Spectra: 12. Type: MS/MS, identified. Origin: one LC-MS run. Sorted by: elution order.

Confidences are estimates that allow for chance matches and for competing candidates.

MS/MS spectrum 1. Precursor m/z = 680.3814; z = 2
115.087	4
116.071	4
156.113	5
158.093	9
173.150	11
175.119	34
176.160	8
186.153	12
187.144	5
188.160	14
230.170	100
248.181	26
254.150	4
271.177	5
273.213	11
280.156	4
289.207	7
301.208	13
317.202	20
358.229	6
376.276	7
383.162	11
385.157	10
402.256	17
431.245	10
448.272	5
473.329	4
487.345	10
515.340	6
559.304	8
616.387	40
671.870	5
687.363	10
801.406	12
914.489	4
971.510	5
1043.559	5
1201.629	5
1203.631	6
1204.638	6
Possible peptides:
1. [TMT6plex]-SNQQNLGTIR - 99%
Annotation: 158.093: y1-NH3, 175.119: y1, 230.170: tag ion, 271.177: y2-NH3, 289.207: a1, 317.202: b1, 431.245: b2, 559.304: b3, 671.870: parent-NH3^2+, 687.363: b4, 801.406: b5, 914.489: b6, 971.510: b7, 1043.559: y9

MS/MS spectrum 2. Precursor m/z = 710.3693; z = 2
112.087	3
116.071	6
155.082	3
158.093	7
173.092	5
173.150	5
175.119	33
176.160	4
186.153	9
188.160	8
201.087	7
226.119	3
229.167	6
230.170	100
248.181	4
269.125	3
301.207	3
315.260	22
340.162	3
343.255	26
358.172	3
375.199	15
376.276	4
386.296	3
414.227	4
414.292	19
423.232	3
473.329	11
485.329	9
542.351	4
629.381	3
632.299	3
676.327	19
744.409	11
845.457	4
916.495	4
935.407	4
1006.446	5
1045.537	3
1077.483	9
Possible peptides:
1. [TMT6plex]-IAAGSDTAEAER - 99%
Annotation: 112.087: imm R-NH3, 155.082: int TA-H2O, 158.093: y1-NH3, 173.092: int TA, 175.119: y1, 201.087: int AE, 230.170: tag ion, 315.260: a1, 343.255: b1, 358.172: y3-NH3, 375.199: y3, 386.296: a2, 414.292: b2, 485.329: b3, 542.351: b4, 629.381: b5, 676.327: y6, 744.409: b6, 845.457: b7, 916.495: b8, 935.407: y9, 1006.446: y10, 1045.537: b9, 1077.483: y11

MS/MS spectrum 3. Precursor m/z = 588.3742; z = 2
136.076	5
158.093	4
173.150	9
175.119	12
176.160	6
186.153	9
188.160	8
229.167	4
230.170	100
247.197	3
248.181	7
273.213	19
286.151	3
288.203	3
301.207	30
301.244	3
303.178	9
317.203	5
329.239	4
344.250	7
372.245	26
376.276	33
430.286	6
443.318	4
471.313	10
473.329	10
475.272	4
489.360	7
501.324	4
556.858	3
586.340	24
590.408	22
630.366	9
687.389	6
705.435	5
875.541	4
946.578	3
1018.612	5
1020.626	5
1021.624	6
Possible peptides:
1. [TMT6plex]-AAVDTLK[TMT6plex] - 99%
Annotation: 230.170: tag ion, 273.213: a1, 301.207: b1, 344.250: a2, 372.245: b2, 376.276: y1, 443.318: a3, 471.313: b3, 489.360: y2, 586.340: b4, 590.408: y3, 687.389: b5, 705.435: y4, 875.541: y6

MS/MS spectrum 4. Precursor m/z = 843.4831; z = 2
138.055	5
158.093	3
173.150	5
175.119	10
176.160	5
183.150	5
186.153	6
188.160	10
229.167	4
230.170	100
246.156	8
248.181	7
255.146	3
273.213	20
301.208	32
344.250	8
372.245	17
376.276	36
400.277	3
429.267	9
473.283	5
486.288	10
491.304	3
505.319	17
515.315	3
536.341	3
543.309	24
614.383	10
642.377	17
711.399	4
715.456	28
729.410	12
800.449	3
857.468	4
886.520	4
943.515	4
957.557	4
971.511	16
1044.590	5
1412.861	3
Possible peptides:
1. [TMT6plex]-AAGGGVSAGNPLEK[TMT6plex] - 99%
Annotation: 230.170: tag ion, 273.213: a1, 301.208: b1, 344.250: a2, 372.245: b2, 376.276: y1, 429.267: b3, 486.288: b4, 505.319: y2, 515.315: a5, 543.309: b5, 614.383: a6, 642.377: b6, 711.399: b7-H2O, 715.456: y4, 729.410: b7, 800.449: b8, 857.468: b9, 886.520: y6, 943.515: a10, 957.557: y7, 971.511: b10, 1044.590: y8

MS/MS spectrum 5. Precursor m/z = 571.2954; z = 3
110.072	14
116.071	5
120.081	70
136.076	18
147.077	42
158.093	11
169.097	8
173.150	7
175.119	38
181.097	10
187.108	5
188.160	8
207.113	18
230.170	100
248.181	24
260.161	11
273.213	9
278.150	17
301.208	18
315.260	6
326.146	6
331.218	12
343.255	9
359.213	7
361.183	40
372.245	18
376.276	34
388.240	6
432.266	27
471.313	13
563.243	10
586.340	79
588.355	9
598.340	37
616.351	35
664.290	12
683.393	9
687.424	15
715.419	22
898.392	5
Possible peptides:
1. [TMT6plex]-TTPSVVSFTSDGER - 99%
Annotation: 120.081: imm F, 158.093: y1-NH3, 175.119: y1, 181.097: y3^2+, 230.170: tag ion, 331.218: b1, 361.183: y3, 432.266: b2, 563.243: y5, 588.355: a4, 598.340: b4-H2O, 616.351: b4, 664.290: y6, 687.424: a5, 715.419: b5, 898.392: y8

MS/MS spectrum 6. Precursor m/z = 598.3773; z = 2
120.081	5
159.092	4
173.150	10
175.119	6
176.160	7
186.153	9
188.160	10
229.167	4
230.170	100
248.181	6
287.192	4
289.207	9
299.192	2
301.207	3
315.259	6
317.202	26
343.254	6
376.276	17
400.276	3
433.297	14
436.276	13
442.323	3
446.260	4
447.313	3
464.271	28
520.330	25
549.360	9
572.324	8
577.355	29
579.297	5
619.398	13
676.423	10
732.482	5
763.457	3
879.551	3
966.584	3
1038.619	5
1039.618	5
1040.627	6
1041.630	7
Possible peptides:
1. [TMT6plex]-SFLVSGK[TMT6plex] - 99%
Annotation: 120.081: imm F, 230.170: tag ion, 289.207: a1, 317.202: b1, 376.276: y1, 433.297: y2, 436.276: a2, 446.260: b2-H2O, 464.271: b2, 520.330: y3, 549.360: a3, 577.355: b3, 619.398: y4, 676.423: b4, 732.482: y5, 763.457: b5, 879.551: y6

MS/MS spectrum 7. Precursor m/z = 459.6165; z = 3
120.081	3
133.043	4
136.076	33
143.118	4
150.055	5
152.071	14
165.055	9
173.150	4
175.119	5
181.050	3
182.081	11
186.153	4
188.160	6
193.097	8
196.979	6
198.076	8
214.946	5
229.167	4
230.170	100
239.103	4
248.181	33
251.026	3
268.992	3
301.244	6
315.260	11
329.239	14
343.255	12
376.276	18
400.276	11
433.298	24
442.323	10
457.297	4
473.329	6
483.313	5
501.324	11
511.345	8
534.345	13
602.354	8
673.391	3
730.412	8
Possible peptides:
1. [TMT6plex]-VIC[Carbamidomethyl]AGITGK[TMT6plex] - 99%
Annotation: 133.043: imm C(cam), 230.170: tag ion, 301.244: a1, 329.239: b1, 376.276: y1, 433.298: y2, 442.323: b2, 534.345: y3, 602.354: b3, 673.391: b4, 730.412: b5

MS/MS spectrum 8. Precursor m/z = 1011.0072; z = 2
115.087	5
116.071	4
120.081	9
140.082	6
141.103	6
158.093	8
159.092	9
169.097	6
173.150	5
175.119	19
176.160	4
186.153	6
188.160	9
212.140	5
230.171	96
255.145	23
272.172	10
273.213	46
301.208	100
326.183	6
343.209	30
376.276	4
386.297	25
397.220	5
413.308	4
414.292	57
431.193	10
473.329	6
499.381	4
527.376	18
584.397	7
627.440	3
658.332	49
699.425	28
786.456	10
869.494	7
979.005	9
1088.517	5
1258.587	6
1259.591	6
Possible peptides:
1. [TMT6plex]-AILGDSM[Oxidation]PAFDWEAPR - 99%
Annotation: 120.081: imm F, 141.103: int PA-CO, 158.093: y1-NH3, 159.092: imm W, 169.097: int PA, 175.119: y1, 230.171: tag ion, 255.145: y2-NH3, 272.172: y2, 273.213: a1, 301.208: b1, 326.183: y3-NH3, 343.209: y3, 386.297: a2, 414.292: b2, 431.193: int PAFD, 499.381: a3, 527.376: b3, 584.397: b4, 658.332: y5, 699.425: b5, 786.456: b6, 869.494: b7-CH4SO, 979.005: parent-CH4SO^2+, 1088.517: y9, 1258.587: y11-CH4SO, 1259.591: y11-CH4SO M+1

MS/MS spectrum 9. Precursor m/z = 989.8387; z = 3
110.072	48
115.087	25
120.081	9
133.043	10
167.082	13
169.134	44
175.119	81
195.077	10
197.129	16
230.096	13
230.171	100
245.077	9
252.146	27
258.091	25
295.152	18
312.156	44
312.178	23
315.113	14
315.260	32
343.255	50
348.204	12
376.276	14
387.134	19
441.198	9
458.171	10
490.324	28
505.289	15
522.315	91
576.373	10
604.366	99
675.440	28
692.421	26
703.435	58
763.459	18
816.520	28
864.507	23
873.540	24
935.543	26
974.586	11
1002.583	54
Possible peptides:
1. [TMT6plex]-IFNVLGEPVDEM[Oxidation]GPC[Carbamidomethyl]EATAGLPIHR - 99%
Annotation: 110.072: imm H, 120.081: imm F, 133.043: imm C(cam), 169.134: int PV-CO, 175.119: y1, 197.129: int PV, 230.096: int PC[Carbamidomethyl]-CO, 230.171: tag ion, 245.077: int DE, 258.091: int PC[Carbamidomethyl], 295.152: y2-NH3, 312.156: int PVD, 312.178: y2, 315.113: int GPC[Carbamidomethyl], 315.260: a1, 343.255: b1, 348.204: int PIH, 387.134: int PC[Carbamidomethyl]E, 441.198: int EPVD, 458.171: int PC[Carbamidomethyl]EA, 490.324: b2, 505.289: y4-NH3, 522.315: y4, 576.373: a3, 604.366: b3, 675.440: a4, 692.421: y6, 703.435: b4, 763.459: y7, 816.520: b5, 864.507: y8, 873.540: b6, 935.543: y9, 974.586: a7, 1002.583: b7

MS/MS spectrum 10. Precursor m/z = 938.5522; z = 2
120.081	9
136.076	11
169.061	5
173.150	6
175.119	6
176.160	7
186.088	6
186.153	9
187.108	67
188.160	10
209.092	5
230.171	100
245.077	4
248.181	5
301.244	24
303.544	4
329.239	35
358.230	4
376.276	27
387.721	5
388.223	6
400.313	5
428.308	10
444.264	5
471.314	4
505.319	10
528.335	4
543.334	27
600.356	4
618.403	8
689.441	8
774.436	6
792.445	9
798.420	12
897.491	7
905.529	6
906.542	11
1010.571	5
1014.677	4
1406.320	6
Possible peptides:
1. [TMT6plex]-VVDGM[Oxidation]DVLLAIEK[TMT6plex] - 99%
Annotation: 230.171: tag ion, 301.244: a1, 329.239: b1, 376.276: y1, 400.313: a2, 428.308: b2, 505.319: y2, 543.334: b3, 600.356: b4, 618.403: y3, 689.441: y4, 774.436: y12^2+, 798.420: b6-CH4SO, 897.491: b7-CH4SO, 1010.571: b8-CH4SO, 1014.677: y7

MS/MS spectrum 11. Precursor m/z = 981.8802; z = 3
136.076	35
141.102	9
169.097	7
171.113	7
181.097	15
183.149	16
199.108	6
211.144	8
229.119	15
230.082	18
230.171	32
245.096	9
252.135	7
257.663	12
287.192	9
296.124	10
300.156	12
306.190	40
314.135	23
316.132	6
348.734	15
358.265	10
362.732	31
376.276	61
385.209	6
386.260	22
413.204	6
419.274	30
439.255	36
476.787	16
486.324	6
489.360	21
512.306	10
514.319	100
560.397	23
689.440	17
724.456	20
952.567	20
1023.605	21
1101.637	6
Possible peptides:
1. [TMT6plex]-GVQPLLDAIIDYM[Oxidation]PAPTDVEAIK[TMT6plex] - 99%
Annotation: 136.076: imm Y, 141.102: int PA-CO, 169.097: int PA, 171.113: int PT-CO, 181.097: int PT-H2O, 183.149: int PL-CO, 199.108: int PT, 211.144: int PL, 229.119: int LD, 230.171: tag ion, 245.096: int M[Oxidation]P, 287.192: b1, 296.124: int PTD-H2O, 300.156: int LDA, 314.135: int PTD, 316.132: int M[Oxidation]PA, 358.265: a2, 376.276: y1, 386.260: b2, 413.204: int PTDV, 439.255: int PLLD, 486.324: a3, 489.360: y2, 514.319: b3, 560.397: y3, 689.440: y4, 724.456: b5, 952.567: b7, 1023.605: b8, 1101.637: y8

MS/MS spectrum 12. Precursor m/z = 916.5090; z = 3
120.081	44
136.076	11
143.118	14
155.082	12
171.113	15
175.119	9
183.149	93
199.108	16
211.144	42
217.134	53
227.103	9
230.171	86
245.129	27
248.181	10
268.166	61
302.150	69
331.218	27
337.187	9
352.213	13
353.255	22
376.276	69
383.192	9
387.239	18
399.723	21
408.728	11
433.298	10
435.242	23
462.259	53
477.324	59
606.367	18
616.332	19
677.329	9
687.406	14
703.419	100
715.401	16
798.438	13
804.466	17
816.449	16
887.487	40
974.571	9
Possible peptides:
1. [TMT6plex]-TMPGVTAPFGLFDPLGLTPETK[TMT6plex] - 99%
Annotation: 120.081: imm F, 143.118: int GL-CO, 155.082: int PG, 171.113: int GL, 183.149: int PL-CO, 199.108: int TP, 211.144: int PL, 217.134: int PF-CO, 227.103: int PE, 230.171: tag ion, 245.129: int PF, 268.166: int PLG, 302.150: int PFG, 331.218: b1, 352.213: y4^2+, 376.276: y1, 383.192: int DPLG, 462.259: b2, 477.324: y2, 606.367: y3, 616.332: b4, 677.329: int PFGLFD, 687.406: a5, 703.419: y4, 715.401: b5, 798.438: b6-H2O, 804.466: y5, 816.449: b6, 887.487: b7, 974.571: y7

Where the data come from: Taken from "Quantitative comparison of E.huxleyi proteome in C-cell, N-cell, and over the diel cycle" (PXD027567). The sample was prepared from Emiliania huxleyi. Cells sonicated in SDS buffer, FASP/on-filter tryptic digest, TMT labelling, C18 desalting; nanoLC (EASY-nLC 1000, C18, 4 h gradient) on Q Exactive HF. Proteins were cut into peptides with trypsin. Instrument: Q Exactive HF, HCD.